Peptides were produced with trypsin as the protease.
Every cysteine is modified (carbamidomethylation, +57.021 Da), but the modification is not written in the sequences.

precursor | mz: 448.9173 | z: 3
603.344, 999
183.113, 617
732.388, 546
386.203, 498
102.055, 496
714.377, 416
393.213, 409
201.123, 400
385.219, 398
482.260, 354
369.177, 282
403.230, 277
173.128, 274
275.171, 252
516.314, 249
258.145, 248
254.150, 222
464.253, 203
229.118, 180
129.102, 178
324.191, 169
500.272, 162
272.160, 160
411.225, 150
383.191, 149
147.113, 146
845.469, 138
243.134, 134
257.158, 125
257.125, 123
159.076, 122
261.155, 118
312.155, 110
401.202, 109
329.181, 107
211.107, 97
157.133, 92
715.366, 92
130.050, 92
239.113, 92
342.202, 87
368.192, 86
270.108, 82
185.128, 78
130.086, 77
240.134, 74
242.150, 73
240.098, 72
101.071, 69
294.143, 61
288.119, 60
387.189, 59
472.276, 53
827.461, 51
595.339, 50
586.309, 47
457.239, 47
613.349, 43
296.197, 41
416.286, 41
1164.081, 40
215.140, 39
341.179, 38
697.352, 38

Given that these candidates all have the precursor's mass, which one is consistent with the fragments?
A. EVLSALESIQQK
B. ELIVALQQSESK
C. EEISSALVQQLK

A, peptide EVLSALESIQQK.

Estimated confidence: almost certain, 99%
Explained peaks: imm Q (101.071), a1 (102.055), y1-H2O (129.102), y1-NH3 (130.086), y1 (147.113), int(AL-CO) (157.133), int(SA) (159.076), int(AL) (185.128), a2 (201.123), b2-H2O (211.107), int(LE-CO) (215.140), b2 (229.118), int(IQ) (242.150), int(LE) (243.134), int(LSA-H2O) (254.150), int(QQ) (257.125), y2-NH3 (258.145), int(LSA) (272.160), y2 (275.171), b3-H2O (324.191), int(SIQ) (329.181), b3 (342.202), y3-H2O (385.219), y3-NH3 (386.203), int(SALE) (401.202), y3 (403.230), b4-H2O (411.225), int(SIQQ) (457.239), a5 (472.276), b5-H2O (482.260), b5 (500.272), y4 (516.314), b6-H2O (595.339), y5 (603.344), b6 (613.349), y6-H2O (714.377), y6-NH3 (715.366), y6 (732.388), y7-H2O (827.461), y7 (845.469)